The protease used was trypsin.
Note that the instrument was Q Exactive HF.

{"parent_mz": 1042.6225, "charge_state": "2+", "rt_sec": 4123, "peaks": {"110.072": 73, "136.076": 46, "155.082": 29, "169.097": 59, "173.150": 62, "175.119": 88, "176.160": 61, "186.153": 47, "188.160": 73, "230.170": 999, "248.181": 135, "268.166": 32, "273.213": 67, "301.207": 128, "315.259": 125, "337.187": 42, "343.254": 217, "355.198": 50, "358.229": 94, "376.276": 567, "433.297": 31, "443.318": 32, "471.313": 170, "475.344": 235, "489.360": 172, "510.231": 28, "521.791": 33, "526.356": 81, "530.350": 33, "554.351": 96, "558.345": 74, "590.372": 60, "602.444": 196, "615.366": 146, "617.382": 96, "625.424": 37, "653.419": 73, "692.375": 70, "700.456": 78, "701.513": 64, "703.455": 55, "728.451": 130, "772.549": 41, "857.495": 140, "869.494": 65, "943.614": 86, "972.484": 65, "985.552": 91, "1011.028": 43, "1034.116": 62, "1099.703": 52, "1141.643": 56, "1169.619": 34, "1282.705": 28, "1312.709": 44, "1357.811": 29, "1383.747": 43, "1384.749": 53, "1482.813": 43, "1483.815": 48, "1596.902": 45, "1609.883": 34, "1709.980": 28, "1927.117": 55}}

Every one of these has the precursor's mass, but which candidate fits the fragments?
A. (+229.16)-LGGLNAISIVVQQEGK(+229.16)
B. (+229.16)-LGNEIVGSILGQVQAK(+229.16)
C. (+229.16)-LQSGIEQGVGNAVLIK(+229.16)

C. Matched b and y ions per candidate: 3 for A, 3 for B and 18 for C.

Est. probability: 0.90
Peak identities: 376.28 is y1, 489.36 is y2, 602.44 is y3, 701.51 is y4, 772.55 is y5, 943.61 is y7, 1099.70 is y9, 343.25 is b1, 471.31 is b2, 558.35 is b3, 615.37 is b4, 728.45 is b5, 857.50 is b6, 985.55 is b7, 1141.64 is b9, 1312.71 is b11, 1383.75 is b12, 1482.81 is b13, 315.26 is a1, 443.32 is a2, 530.35 is a3, 700.46 is a5, 1034.12 is parent-NH3++, 230.17 is whole tag, 1384.75 is b12 isotope, 1483.82 is b13 isotope
Looks chimeric with: (+229.16)-AGPVVTDQGNLVLDVK(+229.16) (2+, m/z 1042.11): 358.23 is b2, 475.34 is y2, 554.35 is b4, 590.37 is y3, 653.42 is b5, 703.46 is y4, 869.49 is b7